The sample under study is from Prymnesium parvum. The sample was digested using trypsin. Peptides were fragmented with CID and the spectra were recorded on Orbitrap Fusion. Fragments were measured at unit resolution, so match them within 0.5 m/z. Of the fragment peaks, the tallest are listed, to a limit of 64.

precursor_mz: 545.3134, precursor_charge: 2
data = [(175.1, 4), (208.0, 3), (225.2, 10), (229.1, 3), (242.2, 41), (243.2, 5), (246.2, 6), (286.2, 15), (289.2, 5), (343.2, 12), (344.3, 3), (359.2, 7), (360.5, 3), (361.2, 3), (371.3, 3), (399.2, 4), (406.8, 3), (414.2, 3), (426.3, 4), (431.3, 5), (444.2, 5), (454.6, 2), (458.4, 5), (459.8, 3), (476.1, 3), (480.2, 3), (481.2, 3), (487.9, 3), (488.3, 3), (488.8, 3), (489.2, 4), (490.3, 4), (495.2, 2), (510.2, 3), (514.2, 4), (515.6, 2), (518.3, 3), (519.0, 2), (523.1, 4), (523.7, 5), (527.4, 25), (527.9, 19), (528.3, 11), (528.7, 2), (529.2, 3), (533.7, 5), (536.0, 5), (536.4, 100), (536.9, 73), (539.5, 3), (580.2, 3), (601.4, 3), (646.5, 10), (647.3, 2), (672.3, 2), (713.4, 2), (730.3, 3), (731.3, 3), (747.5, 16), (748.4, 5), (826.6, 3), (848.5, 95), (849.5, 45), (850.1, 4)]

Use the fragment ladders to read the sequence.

The neutral mass is 1088.612 Da for the 2+ precursor at m/z 545.3134.

For the y series, read from the C-terminus and start from water plus a proton (19.018):
y1 175.1: +156.1 = R
y2 246.2: +71.1 = A
y3 359.2: +113.0 = L/I
y4 458.4: +99.2 = V
y6 646.5: +188.1 = a mass that would fit G + M, or S + T
y7 747.5: +101.0 = T
y8 848.5: +101.0 = T
The last y ion falls 241.1 short of MH+, which corresponds to a mass that would fit K/Q + L/I

b ladder, read from the N-terminal end, beginning with a proton (1.007):
b2 242.2: +241.2 = a mass that would fit K/Q + L/I
b3 343.2: +101.0 = T
b4 444.2: +101.0 = T

Sequence with mass gaps: <241.2>TT<188.1>VLAR. Leu and Ile weigh the same, so both are written L.

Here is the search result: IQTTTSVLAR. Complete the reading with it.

- IQ: calculated 241.143, observed 241.2
- TS: calculated 188.080, observed 188.1
Calculated mass 1088.619 Da; observed 1088.612 Da.

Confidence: 99%
Assigned peaks:
| m/z | ion |
|---|---|
| 175.1 | y1 |
| 225.2 | b2-NH3 |
| 242.2 | b2 |
| 246.2 | y2 |
| 343.2 | b3 |
| 359.2 | y3 |
| 426.3 | b4-H2O |
| 444.2 | b4 |
| 458.4 | y4 |
| 527.4 | b5-H2O or y5-H2O |
| 536.4 | precursor-H2O 2+ |
| 646.5 | y6 |
| 647.3 | y6 M+1 |
| 713.4 | b7-H2O |
| 747.5 | y7 |
| 748.4 | y7 M+1 |
| 826.6 | b8-H2O |
| 848.5 | y8 |
| 849.5 | y8 M+1 |